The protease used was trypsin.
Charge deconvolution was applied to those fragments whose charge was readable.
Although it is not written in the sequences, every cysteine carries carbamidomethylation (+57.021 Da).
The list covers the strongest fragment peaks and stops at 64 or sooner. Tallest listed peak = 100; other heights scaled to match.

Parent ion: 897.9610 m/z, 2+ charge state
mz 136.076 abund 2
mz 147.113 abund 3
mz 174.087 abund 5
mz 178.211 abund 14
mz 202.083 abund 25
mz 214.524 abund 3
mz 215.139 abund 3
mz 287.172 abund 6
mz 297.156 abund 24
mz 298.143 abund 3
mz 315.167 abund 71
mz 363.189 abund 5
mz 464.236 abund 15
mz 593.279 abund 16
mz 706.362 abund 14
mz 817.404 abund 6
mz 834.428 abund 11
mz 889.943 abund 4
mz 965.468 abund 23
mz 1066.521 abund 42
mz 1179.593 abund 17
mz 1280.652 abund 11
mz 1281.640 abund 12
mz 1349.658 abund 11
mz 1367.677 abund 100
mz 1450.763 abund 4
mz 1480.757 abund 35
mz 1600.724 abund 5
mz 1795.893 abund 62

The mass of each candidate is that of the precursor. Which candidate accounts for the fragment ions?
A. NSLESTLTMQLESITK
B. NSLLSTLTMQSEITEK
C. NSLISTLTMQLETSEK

C: NSLISTLTMQLETSEK.

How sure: 99%
Fragment annotation: {"y1": 147.113, "a2": 174.087, "b2": 202.083, "int. TL": 215.139, "a3": 287.172, "b3-H2O": 297.156, "b3-NH3": 298.143, "b3": 315.167, "y3": 363.189, "y4": 464.236, "y5": 593.279, "y6": 706.362, "y7-NH3": 817.404, "y7": 834.428, "y8": 965.468, "y9": 1066.521, "y10": 1179.593, "y11": 1280.652, "y12-H2O": 1349.658, "y12": 1367.677, "y13": 1480.757}